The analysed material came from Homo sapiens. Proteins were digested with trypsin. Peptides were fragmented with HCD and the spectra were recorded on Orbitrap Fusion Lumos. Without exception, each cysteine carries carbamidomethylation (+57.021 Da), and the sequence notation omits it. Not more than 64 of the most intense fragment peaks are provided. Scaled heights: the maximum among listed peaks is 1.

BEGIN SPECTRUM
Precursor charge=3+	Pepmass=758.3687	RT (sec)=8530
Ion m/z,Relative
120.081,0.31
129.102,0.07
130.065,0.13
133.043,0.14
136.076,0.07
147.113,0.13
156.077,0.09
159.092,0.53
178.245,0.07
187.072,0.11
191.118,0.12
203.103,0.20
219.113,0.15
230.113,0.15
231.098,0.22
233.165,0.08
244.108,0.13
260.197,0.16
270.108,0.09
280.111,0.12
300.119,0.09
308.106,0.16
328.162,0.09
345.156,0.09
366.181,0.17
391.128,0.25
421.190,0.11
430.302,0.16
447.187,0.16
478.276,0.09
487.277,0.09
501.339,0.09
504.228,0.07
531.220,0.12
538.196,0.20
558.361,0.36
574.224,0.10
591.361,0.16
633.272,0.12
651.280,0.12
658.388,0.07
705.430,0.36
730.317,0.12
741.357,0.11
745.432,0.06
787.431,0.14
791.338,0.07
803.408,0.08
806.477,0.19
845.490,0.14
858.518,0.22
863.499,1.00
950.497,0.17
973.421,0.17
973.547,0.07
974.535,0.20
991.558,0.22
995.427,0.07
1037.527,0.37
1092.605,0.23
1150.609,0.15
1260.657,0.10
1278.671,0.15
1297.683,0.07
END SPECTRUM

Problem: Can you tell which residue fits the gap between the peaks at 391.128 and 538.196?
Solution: The residue matching the gap of 147.068 is phenylalanine (F), residue mass 147.068.

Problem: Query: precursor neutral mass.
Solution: The calculation (m/z − 1.00728) × 3 returns 2272.084 Da.

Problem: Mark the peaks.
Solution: imm(F) (120.08), y1-H2O (129.10), imm(C(cam)) (133.04), y1 (147.11), imm(W) (159.09), internal GE (187.07), a2 (203.10), internal TQ (230.11), b2 (231.10), internal GW (244.11), y2 (260.20), internal CF-CO (280.11), internal CF (308.11), internal TGW (345.16), b3 (391.13), internal CFI (421.19), y4 (430.30), y10-H2O++ (487.28), y5 (501.34), b4 (538.20), y6 (558.36), b5-H2O (633.27), b5 (651.28), y7 (705.43), b7-H2O (791.34), y8 (806.48), y9-H2O (845.49), y9 (863.50), y10-H2O (973.55), y10-NH3 (974.54), y10 (991.56), b8 (995.43), y11 (1092.61), y13-H2O (1260.66), y13 (1278.67)

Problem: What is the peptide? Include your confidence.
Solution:
1) TECFITGWGETQGTFGAGLLK (99%)

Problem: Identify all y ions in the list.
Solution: y1, y2, y4, y5, y6, y7, y8, y9, y10, y11 and y13.